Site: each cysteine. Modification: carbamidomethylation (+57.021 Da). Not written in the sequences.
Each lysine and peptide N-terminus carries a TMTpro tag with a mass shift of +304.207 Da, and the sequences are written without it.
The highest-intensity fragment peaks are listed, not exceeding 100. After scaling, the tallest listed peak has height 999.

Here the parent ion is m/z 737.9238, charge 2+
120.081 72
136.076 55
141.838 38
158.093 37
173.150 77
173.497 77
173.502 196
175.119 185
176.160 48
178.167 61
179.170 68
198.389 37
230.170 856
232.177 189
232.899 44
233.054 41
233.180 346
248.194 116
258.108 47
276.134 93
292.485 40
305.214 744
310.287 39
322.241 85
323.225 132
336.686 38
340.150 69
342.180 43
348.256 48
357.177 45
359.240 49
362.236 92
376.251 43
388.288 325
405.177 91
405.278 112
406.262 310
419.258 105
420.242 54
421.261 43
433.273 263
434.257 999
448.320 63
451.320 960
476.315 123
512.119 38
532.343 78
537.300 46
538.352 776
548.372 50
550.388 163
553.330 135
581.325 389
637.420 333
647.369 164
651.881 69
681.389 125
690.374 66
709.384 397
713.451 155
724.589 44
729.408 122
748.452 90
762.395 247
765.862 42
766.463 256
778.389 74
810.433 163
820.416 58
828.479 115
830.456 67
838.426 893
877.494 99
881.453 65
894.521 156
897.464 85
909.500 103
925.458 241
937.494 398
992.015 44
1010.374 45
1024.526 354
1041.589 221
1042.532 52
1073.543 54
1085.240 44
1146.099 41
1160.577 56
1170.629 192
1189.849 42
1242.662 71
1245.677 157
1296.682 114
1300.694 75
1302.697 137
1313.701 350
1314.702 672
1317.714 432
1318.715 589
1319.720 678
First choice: EFQEVSK
Estimated confidence: very high, 98%
Other contenders: n/a
Elemental formula: C54[13C]14H109N11[15N]4O20 | Bonds covered: 6 of 6 | Measured neutral mass: 1473.833 Da
Fragment assignments:
434.257	b1
451.320	y1
838.426	b4
538.352	y2
305.214	whole tag
937.494	b5
709.384	b3
581.325	b2
1024.526	b6
637.420	y3
406.262	a1
766.463	y4
1041.589	y6
810.433	a4
894.521	y5
553.330	a2
681.389	a3
729.408	parent-NH3²⁺
909.500	a5
877.494	y5-NH3
405.177	int. FQE
748.452	y4-H2O
120.081	immonium F
820.416	b4-H2O
357.177	int. QEV

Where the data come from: The sample was sourced from Rattus norvegicus. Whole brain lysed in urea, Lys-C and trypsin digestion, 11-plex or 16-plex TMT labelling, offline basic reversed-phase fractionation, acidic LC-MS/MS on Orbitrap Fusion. Experimental condition: material: whole brain. Proteins were proteolysed with trypsin. Instrument: Orbitrap Fusion; fragmentation: HCD.